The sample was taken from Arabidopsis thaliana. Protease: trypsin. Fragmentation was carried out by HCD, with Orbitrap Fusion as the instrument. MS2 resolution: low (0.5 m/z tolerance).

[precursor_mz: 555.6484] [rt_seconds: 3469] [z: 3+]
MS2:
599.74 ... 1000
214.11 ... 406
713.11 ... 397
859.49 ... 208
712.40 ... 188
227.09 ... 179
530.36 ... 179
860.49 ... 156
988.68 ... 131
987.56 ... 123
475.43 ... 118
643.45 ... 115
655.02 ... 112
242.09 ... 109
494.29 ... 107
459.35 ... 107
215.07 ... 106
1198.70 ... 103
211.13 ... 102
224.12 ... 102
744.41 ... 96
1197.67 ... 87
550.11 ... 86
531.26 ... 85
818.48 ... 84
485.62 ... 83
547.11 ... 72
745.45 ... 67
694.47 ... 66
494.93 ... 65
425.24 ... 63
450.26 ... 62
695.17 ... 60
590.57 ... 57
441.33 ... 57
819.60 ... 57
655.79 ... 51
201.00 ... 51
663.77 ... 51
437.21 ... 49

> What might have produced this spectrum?
1) QLPEPIKDTLANGLR	confident

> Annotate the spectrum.
459.35 y4+, 530.36 y5+, 643.45 y6+, 744.41 y7+, 859.49 y8+, 987.56 y9+, 494.29 y9++, 1197.67 y11+, 599.74 y11++, 663.77 y12++, 712.40 y13++, 475.43 y13+++, 242.09 b2+, 441.33 y4-H2O+, 590.57 y11-H2O++, 655.02 y12-H2O++, 224.12 b2-H2O+, 450.26 b4-H2O+, 214.11 a2+, 531.26 y5+ isotope

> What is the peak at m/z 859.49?
m/z 859.49 is y8+: the last 8 residues (DTLANGLR), charge 1+.